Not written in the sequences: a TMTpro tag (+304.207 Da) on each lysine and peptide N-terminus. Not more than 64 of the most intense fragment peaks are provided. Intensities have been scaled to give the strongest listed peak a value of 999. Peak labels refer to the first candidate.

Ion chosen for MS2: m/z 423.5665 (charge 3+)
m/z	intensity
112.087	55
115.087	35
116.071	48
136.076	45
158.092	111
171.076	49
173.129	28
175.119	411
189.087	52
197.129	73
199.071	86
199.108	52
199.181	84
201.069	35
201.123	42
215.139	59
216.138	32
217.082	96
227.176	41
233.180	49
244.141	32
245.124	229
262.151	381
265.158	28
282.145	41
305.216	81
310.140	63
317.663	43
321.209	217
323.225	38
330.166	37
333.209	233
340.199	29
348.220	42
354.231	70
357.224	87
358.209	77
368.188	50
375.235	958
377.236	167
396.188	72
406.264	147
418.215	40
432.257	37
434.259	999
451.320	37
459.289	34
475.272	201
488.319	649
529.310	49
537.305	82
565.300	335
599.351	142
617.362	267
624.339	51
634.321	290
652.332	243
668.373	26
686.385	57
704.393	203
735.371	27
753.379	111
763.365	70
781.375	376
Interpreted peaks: immonium R-NH3 = 112.087, y1-NH3 = 158.092, internal LS-CO = 173.129, y1 = 175.119, internal SE-CO = 189.087, internal SE-H2O = 199.071, internal IL-CO = 199.181, internal LS = 201.123, internal SE = 217.082, internal IL = 227.176, y2-H2O = 244.141, y2-NH3 = 245.124, y2 = 262.151, cleaved tag = 305.216, internal SEI = 330.166, y3-H2O = 357.224, y3-NH3 = 358.209, y3 = 375.235, a1 = 406.264, b1 = 434.259, y4 = 488.319, a2 = 537.305, b2 = 565.300, y5-H2O = 599.351, y5 = 617.362, a3 = 624.339, b3-H2O = 634.321, b3 = 652.332, y6-H2O = 686.385, y6 = 704.393, a4 = 753.379, b4-H2O = 763.365, b4 = 781.375
Sequence: EMSEILSR
Match confidence: 0.99
Mods: only the fixed ones
Monoisotopic mass: 1267.6767 Da
Error: +0.8 ppm
Neutral mass: 1267.678 Da

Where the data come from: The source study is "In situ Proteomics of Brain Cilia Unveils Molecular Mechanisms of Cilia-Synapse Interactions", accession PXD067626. Sample: Mus musculus. Conditions of this sample: extract: streptavidin-enriched biotinylated proteins; fraction: fraction 3. Enzyme used for proteolysis: trypsin. Peptides were fragmented with HCD.